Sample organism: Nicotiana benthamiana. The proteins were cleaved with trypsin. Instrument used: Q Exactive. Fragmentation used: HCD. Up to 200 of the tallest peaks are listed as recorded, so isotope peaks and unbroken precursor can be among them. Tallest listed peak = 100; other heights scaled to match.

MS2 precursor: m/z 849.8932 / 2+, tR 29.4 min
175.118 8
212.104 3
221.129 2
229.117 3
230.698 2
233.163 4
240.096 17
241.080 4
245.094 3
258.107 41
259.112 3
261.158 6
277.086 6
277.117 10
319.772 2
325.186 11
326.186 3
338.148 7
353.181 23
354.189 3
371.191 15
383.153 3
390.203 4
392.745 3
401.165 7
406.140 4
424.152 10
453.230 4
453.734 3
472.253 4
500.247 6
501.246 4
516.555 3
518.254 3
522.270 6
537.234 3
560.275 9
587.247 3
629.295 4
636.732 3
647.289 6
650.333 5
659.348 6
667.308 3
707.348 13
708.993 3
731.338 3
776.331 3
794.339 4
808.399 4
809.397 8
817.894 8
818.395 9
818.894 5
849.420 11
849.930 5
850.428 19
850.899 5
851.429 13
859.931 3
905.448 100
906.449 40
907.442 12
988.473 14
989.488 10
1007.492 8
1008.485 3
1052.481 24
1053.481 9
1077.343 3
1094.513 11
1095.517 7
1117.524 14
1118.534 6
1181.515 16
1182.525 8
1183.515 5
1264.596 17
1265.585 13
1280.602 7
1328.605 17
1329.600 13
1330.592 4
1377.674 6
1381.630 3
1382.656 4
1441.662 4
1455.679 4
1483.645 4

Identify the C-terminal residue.
That is arginine (R).

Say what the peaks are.
y1 = 175.12; y2 = 338.15; y4 = 522.27; y6 = 650.33; y7 = 707.35; y8 = 808.40; y9 = 905.45; y9++ = 453.23; y10 = 1052.48; y11 = 1181.52; y12 = 1328.61; y13 = 1441.66; b2 = 258.11; b3 = 371.19; b4 = 518.25; b5 = 647.29; b6 = 794.34; y11-CH4SO = 1117.52; y12-CH4SO = 1264.60; y13-CH4SO = 1377.67; b2-H2O = 240.10; b2-NH3 = 241.08; b3-H2O = 353.18; b4-H2O = 500.25; b5-H2O = 629.30; b6-H2O = 776.33; precursor-CH4SO++ = 817.89; internal-IF-CO = 233.16; internal-M(+15.99)P = 245.09; internal-IF = 261.16; internal-EM(+15.99) = 277.09; internal-FE = 277.12; internal-IFE = 390.20; internal-FEM(+15.99)-H2O = 406.14; internal-FEM(+15.99) = 424.15; internal-IFEM(+15.99) = 537.23; b2 iso1 = 259.11; y9++ iso1 = 453.73; b4-H2O iso1 = 501.25; precursor-CH4SO++ iso1 = 818.40; precursor-CH4SO++ iso2 = 818.89; y9 iso1 = 906.45; y10 iso1 = 1053.48; y11-CH4SO iso1 = 1118.53; y11 iso1 = 1182.53; y12 iso1 = 1329.60; y12 iso2 = 1330.59

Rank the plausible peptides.
EQIFEM(+15.99)PTGGAAIM(+31.99)R
Estimated probability: 90%
Close rivals: none

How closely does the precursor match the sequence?
The error is -2.0 ppm, given a calculated m/z of 849.8949.

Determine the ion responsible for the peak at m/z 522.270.
m/z 522.270: y4, the last 4 residues (AIMR), charge 1+.